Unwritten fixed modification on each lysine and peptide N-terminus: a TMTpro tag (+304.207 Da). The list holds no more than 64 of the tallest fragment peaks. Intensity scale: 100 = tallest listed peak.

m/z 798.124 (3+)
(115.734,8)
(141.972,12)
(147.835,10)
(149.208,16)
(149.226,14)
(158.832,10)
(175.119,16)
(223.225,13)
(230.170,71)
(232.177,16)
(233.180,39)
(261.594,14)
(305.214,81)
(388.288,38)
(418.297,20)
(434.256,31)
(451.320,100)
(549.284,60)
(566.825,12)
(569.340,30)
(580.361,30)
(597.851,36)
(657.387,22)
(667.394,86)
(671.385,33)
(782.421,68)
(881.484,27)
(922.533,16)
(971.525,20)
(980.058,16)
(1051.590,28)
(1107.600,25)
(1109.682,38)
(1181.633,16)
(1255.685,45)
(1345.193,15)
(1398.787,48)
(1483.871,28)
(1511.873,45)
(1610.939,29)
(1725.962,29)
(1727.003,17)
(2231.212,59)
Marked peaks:
m/z 451.320: y1 +K
m/z 580.361: y2 +E
m/z 667.394: y3 +S
m/z 782.421: y4 +D
m/z 881.484: y5 +V
m/z 1051.590: y7 +GL
m/z 1255.685: y9 +GF
m/z 922.533: y12(2+) +KGV
m/z 980.058: y13(2+) +D
m/z 434.256: b1 +E
m/z 549.284: b2 +D
m/z 569.340: b5(2+) +KGV
m/z 597.851: b6(2+) +G
m/z 671.385: b7(2+) +F
m/z 1398.787: b8 +G
m/z 1511.873: b9 +L
m/z 1610.939: b10 +V
m/z 1725.962: b11 +D
m/z 971.525: b13(2+) +SE
m/z 1181.633: y8-NH3
m/z 1483.871: a9
m/z 305.214: tag ion
Ranking:
- EDKGVGFGLVDSEK [confident]
Modified residues: only the fixed ones
Molecular formula: C88[13C]21H177N19[15N]6O33
Theoretical neutral mass: 2391.3467 Da
Matched intensity: 65%
Protein match: Calsequestrin-1 (Casq1, O09165)
Residues: 100-113
Peptide ends: one end was not made by the enzyme

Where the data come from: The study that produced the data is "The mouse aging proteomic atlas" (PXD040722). Taxon: Mus musculus. Sample conditions: strain: C57BL/6J; genotype: wild type; mixed in run: ages 6, 15, 24 and 30 months. The enzyme used for digestion was trypsin. Instrument | Orbitrap Fusion Lumos.